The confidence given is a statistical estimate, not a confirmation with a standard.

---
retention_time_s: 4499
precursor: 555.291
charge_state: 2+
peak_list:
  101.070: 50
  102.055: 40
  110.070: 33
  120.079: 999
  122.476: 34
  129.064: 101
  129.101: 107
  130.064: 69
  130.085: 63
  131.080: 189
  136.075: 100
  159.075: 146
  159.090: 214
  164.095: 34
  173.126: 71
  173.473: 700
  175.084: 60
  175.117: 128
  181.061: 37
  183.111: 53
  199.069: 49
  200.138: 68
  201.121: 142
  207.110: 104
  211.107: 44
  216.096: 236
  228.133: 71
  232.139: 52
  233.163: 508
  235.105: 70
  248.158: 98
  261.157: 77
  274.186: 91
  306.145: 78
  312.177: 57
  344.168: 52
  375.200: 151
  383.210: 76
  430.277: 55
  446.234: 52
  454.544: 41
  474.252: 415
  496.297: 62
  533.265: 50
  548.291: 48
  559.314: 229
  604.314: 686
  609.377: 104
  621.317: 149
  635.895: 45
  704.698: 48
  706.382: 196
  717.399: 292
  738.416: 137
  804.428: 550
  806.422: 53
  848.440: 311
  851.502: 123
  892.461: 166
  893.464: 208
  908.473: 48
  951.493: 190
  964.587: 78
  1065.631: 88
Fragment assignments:
175.117  y1
604.314  y5
717.399  y6
804.428  y7
951.493  y8
159.075  b2
306.145  b3
344.168  y2-NH3
131.080  a2
120.079  immonium F
159.090  immonium W
Suggested sequence: SAFSLGSVWR (prob. 99%)
Chemical formula: C51H76N14O14
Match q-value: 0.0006
Protein: Retinal dehydrogenase 2 (ROHU_034142, A0A498L6Y8)
Residues: 51-60
Measured neutral mass: 1108.567 Da
Order taken from the database: S1-A2, G6-W9
Likely co-fragmented peptide: GAGTNEATIIEIIAHR, 3+, precursor 555.97. Ions: b2 129.064, y2 312.177, y3 383.210, y4 496.297, y5 609.377, y6 738.416, y7 851.502, y8 964.587, y9 1065.631

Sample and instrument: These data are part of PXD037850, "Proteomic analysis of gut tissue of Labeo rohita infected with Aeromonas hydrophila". Taxonomy: Labeo rohita. Conditions of this sample: material: intestine tissue; treatment: vehicle (PBS injection); time: 48 hours post infection. Digest: trypsin. These are HCD spectra acquired on Orbitrap Fusion.